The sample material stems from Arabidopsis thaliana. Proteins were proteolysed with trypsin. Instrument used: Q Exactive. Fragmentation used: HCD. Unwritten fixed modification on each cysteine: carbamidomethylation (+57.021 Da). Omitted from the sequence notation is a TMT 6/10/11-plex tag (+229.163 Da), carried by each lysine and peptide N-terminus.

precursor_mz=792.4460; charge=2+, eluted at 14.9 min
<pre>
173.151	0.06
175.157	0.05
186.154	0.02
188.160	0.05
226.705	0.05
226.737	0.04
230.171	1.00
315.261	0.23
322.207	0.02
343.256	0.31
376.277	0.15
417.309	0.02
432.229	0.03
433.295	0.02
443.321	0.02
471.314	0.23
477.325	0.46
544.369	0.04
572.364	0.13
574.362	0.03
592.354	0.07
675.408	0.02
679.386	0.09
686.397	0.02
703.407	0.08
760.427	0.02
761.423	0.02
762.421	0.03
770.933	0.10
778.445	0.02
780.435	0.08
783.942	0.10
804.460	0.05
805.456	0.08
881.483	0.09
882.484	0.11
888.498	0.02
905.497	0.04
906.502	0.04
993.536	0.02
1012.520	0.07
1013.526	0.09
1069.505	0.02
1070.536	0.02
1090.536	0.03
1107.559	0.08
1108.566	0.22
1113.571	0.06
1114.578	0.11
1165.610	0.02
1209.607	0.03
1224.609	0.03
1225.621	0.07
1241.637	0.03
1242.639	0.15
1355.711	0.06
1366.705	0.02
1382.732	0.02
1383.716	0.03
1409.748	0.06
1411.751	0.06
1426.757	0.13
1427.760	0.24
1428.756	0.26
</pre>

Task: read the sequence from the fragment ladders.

The precursor at m/z 792.4460 with charge 2+ has a neutral mass of 1582.877 Da.

y ladder as read from the C-terminus, with water plus a proton (19.018) as the base:
y1 376.277: +357.259 = K(+229.16)
y2 477.325: +101.048 = T
y3 592.354: +115.029 = D
y4 679.386: +87.032 = S
y5 780.435: +101.049 = T
y6 881.483: +101.048 = T
y7 1012.520: +131.037 = M
y8 1113.571: +101.051 = T
y9 1241.637: +128.066 = Q
From: last y ion; to: whole peptide (MH+); difference: 342.25 = L/I with the terminal +229.16

From the N-terminus, the b series, with one proton (1.007) as its origin:
b1 343.256: +342.249 = L/I with the terminal +229.16
b2 471.314: +128.058 = Q
b3 572.364: +101.050 = T
b4 703.407: +131.043 = M
b5 804.460: +101.053 = T
b6 905.497: +101.037 = T
b8 1107.559: +202.062 = perhaps A + M, or D + S (order unknown)
Final b -> MH+ less water: 458.32 = perhaps K(+229.16) + T (order unknown)

Peptide match IQTMTTSDTK; calc. mass 1582.864 Da. Caveat: nothing in these steps tells L from I.

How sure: high
Peak identities:
y(1): 376.277
y(2): 477.325
y(3): 592.354
y(4): 679.386
y(5): 780.435
y(6): 881.483
y(7): 1012.520
y(8): 1113.571
y(9): 1241.637
b(1): 343.256
b(2): 471.314
b(3): 572.364
b(4): 703.407
b(5): 804.460
b(6): 905.497
b(8): 1107.559
y(5)-H2O: 762.421
y(9)-NH3: 1224.609
b(8)-NH3: 1090.536
a(1): 315.261
a(2): 443.321
a(3): 544.369
a(4): 675.408
tag ion: 230.171
b(6)+i: 906.502